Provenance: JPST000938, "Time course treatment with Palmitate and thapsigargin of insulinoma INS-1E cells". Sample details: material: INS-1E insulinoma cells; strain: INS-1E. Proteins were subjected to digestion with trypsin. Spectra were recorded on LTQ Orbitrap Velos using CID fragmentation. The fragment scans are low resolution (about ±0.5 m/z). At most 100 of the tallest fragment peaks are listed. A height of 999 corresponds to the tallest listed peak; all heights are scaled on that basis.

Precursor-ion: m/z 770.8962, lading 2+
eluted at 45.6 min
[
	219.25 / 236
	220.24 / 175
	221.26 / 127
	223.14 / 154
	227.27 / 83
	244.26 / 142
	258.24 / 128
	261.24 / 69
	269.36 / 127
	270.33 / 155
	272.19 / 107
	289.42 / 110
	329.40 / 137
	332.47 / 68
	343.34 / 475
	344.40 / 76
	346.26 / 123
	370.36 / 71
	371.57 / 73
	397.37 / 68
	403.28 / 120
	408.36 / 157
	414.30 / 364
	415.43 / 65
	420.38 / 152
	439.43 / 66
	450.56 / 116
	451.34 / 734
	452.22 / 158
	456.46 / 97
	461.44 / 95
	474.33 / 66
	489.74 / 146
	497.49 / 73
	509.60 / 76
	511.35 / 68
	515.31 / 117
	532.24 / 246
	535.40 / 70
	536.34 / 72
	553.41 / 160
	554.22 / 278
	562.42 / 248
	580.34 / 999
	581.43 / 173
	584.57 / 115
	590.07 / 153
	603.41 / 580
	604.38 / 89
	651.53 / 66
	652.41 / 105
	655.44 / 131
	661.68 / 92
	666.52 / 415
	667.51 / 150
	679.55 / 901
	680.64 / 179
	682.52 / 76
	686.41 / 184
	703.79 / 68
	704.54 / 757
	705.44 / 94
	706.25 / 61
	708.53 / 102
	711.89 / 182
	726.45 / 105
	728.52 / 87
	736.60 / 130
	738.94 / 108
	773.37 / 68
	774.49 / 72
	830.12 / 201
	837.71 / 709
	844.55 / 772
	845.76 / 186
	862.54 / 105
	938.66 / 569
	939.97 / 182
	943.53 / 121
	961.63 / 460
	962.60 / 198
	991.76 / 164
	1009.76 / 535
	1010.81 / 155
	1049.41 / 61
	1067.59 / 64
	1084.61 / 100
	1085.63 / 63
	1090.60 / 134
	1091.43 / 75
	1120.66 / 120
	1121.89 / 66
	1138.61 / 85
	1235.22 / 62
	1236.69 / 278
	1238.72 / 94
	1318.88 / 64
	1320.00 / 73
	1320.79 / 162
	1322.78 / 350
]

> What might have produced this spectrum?
(+42.01)-M(+15.99)VGGEATSAVEK(+304.21) - almost certain, 99%

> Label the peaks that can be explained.
a2 = 261.24; b2 = 289.42; b3 = 346.26; b4 = 403.28; y1 = 451.34; y1 isotope = 452.22; b5 = 532.24; y2-H2O = 562.42; y2 = 580.34; y2 isotope = 581.43; b6 = 603.41; b6 isotope = 604.38; y3 = 679.55; y3 isotope = 680.64; b7-H2O = 686.41; b7 = 704.54; b7 isotope = 705.44; b8-H2O = 773.37; y5 = 837.71; b9-H2O = 844.55; b9 = 862.54; y6 = 938.66; b10-H2O = 943.53; b10 = 961.63; b10 isotope = 962.60; y7 = 1009.76; y7 isotope = 1010.81; b11 = 1090.60; b11 isotope = 1091.43; y8 = 1138.61